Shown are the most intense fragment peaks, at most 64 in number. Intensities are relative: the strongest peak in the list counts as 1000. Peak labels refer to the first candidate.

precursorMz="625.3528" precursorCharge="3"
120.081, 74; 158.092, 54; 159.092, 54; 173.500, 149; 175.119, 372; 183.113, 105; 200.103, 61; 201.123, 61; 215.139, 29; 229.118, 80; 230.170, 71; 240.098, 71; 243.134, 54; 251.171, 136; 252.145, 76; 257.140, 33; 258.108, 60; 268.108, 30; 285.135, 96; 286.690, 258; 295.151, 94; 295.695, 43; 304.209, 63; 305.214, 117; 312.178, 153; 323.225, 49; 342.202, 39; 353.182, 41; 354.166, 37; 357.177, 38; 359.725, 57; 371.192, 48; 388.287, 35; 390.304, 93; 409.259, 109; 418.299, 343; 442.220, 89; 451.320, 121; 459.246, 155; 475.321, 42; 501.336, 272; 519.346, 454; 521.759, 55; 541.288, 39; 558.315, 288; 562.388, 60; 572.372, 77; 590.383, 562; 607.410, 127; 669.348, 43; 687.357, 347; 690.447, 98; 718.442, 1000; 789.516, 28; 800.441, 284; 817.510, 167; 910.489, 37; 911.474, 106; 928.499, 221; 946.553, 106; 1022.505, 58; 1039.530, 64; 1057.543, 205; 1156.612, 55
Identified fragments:
- 175.119: y1
- 312.178: y2
- 459.246: y3
- 558.315: y4
- 687.357: y5
- 800.441: y6
- 928.499: y7
- 1057.543: y8
- 1156.612: y9
- 418.299: b1
- 519.346: b2
- 590.383: b3
- 718.442: b4
- 817.510: b5
- 946.553: b6
- 158.092: y1-NH3
- 295.151: y2-NH3
- 442.220: y3-NH3
- 541.288: y4-NH3
- 669.348: y5-H2O
- 910.489: y7-H2O
- 911.474: y7-NH3
- 1039.530: y8-H2O
- 501.336: b2-H2O
- 572.372: b3-H2O
- 390.304: a1
- 562.388: a3
- 690.447: a4
- 789.516: a5
- 200.103: int AQ
- 201.123: int VE-CO
- 215.139: int LE-CO
- 229.118: int VE
- 240.098: int EQ-H2O
- 243.134: int LE
- 257.140: int FH-CO
- 258.108: int EQ
- 285.135: int FH
- 342.202: int LEV
- 353.182: int EQL-H2O
- 357.177: int QVE
- 371.192: int EQL
- 120.081: imm F
- 305.214: cleaved tag
Assignment: (+304.21)-LTAQVEQLEVFHR 99%
Modifications: a TMTpro tag on the N-terminus
Elemental formula: C78[13C]7H137N21[15N]2O24
Monoisotopic mass: 1873.0382 Da
Matched intensity: 80%
Cleavages seen: 12 of 12
Taxon: Rattus norvegicus

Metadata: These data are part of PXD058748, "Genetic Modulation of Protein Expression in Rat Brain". The sample derives from Rattus norvegicus. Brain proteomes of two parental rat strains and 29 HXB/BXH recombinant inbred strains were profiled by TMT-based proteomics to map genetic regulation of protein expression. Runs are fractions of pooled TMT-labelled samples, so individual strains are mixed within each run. Conditions of this sample: material: whole brain. Protease: trypsin. Fragmentation: HCD; instrument: Orbitrap Fusion.